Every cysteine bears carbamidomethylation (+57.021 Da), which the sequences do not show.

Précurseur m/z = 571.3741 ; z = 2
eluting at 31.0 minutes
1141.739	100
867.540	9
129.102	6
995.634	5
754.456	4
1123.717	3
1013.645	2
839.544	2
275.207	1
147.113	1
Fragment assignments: 129.102 [y(1)-H2O]; 147.113 [y(1)]; 275.207 [y(2)]; 754.456 [b(7)]; 839.544 [a(8)]; 867.540 [b(8)]; 995.634 [b(9)]; 1141.739 [parent]
What it could be: {"RLVQGSILKK": "probable"}
Modifications: none | Formula: C51H96N16O13 | Calculated mass: 1140.7343 Da | Error: -0.6 ppm | Cleavages seen: 3 of 9 | Protein: Proliferating cell nuclear antigen (PCNA, P12004) | Position in protein: 5-14 | Observed mass: 1140.734 Da

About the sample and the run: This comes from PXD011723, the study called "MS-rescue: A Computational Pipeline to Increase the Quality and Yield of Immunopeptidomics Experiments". Species: Homo sapiens. Immunopeptidomics of the Jurkat T-cell leukemia line, in which HLA class I peptides were isolated after cell lysis with different detergents at concentrations above or below their critical micelle concentration. The data serve to test a computational pipeline that refines peptide-spectrum assignment using the HLA allele binding specificities of the cell line. The experiment did not involve protease digestion of the sample. The instrument was Orbitrap Fusion Lumos.